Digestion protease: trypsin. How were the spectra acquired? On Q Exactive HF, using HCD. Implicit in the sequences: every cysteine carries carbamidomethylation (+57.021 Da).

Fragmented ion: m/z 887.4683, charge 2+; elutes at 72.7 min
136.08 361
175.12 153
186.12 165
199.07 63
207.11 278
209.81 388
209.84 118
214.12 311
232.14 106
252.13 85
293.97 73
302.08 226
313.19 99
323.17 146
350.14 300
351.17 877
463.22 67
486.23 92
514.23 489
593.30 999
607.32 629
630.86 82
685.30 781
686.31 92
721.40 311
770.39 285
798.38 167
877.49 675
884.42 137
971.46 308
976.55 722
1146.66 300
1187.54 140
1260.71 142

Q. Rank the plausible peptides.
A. (-17.03)-QPAAYNGIVGVKPTYGR (very high)

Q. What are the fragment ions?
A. 136.08: immonium Y; 175.12: y1; 232.14: y2; 252.13: a3; 323.17: a4; 351.17: b4; 486.23: a5; 514.23: b5; 593.30: y5; 630.86: y12++; 685.30: b7; 721.40: y6; 770.39: a8; 798.38: b8; 877.49: y8; 976.55: y9; 1146.66: y11; 1260.71: y12

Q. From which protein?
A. Glutamyl-tRNA(Gln) amidotransferase subunit A (gatA, A0A3Q8C8M1, Liquorilactobacillus hordei), residues 179 to 195.